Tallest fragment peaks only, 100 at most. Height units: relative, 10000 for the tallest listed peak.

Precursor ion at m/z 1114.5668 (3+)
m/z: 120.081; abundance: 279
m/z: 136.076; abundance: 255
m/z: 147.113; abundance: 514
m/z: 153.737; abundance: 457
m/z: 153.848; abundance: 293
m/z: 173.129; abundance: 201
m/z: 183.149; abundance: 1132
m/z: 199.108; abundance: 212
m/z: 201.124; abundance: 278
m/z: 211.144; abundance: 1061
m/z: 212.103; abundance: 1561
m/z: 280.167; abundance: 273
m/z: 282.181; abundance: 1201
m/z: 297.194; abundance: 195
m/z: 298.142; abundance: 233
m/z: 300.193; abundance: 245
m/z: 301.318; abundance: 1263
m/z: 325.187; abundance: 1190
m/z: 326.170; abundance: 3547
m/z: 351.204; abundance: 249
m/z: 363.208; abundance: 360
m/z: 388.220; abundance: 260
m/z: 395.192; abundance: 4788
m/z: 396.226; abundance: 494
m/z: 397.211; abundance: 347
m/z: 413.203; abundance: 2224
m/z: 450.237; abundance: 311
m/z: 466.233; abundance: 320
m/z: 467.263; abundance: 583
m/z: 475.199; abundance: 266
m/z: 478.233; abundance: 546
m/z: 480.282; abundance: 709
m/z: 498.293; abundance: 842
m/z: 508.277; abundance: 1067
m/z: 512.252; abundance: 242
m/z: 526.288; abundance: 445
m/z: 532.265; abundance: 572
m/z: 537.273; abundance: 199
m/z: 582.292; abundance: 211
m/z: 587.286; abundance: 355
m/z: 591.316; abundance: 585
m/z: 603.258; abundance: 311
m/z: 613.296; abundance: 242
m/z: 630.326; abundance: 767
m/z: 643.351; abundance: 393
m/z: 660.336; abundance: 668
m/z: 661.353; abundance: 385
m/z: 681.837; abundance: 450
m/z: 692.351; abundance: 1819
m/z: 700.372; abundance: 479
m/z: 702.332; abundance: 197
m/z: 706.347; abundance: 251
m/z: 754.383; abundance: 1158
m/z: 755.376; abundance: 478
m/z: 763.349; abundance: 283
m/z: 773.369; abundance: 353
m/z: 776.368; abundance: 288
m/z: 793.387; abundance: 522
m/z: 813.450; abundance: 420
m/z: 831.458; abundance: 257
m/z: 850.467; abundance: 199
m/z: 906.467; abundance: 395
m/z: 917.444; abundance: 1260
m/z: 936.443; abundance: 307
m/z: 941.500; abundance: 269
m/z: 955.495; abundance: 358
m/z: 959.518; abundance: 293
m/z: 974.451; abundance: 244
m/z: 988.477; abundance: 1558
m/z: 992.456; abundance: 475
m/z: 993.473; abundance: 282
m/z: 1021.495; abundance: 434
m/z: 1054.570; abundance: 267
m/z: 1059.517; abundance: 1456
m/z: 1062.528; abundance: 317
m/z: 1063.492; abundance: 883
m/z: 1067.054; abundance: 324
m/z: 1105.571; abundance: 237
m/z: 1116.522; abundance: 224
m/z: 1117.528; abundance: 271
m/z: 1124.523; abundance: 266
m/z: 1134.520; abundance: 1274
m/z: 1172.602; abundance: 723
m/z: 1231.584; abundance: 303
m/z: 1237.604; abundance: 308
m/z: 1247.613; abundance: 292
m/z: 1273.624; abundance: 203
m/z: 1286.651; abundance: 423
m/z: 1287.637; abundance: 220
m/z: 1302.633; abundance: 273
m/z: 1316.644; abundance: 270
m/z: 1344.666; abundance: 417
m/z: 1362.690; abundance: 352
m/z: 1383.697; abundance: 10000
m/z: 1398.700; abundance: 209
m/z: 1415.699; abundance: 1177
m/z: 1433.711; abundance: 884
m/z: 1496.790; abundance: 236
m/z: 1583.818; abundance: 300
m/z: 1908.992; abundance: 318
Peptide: LSVPTYGLQCTQAAPLDSIPNLAAYYIDCIK (0.99)
Modified residues: none | Backbone bonds with an ion: 23 of 30 | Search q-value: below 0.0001 | Protein match: Fatty acid synthase (Fasn, P19096) | Location: 2257-2287 | Taxon: Mus musculus | Neutral mass: 3340.679 Da
Assigned peaks: 1383.70 y12 | 326.17 internal-PLD | 413.20 internal-PLDS | 692.35 y12(2+) | 212.10 internal-PN | 988.48 y8 | 1059.52 y9 | 917.44 y7 | 282.18 b3-H2O | 325.19 internal-IPN | 1415.70 b14-H2O | 754.38 y6 | 183.15 internal-PL-CO | 211.14 internal-PL | 1433.71 b14 | 498.29 b5 | 630.33 internal-PNLAAY | 1172.60 y10 | 480.28 b5-H2O | 660.34 internal-PTYGLQ | 591.32 y5 | 467.26 internal-PNLAA | 478.23 y4 | 147.11 y1 | 396.23 internal-PNLA | 700.37 b7-H2O | 526.29 internal-PLDSI | 1286.65 y11 | 813.45 b8-H2O | 1344.67 b13-H2O | 906.47 y16(2+) | 643.35 b6-H2O | 661.35 b6 | 363.21 y3 | 1362.69 b13 | 397.21 internal-APLD | 1908.99 y17 | 1062.53 b10 | 1583.82 y14 | 959.52 b9 | 1247.61 y23-NH3(2+) | 201.12 b2 | 941.50 b9-H2O | 831.46 b8 | 136.08 Y immonium | 300.19 b3 | 1496.79 y13 | 199.11 internal-PT | 1273.62 b12-H2O | 173.13 a2

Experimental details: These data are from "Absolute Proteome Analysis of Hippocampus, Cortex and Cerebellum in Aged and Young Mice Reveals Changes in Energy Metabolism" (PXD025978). The analysed material came from Mus musculus. Experimental condition: strain: C57BL/10J; extract: SDS lysate, MED FASP LysC and trypsin digest. Digestion: trypsin. Tandem mass spectra were obtained on Q Exactive HF by means of HCD fragmentation.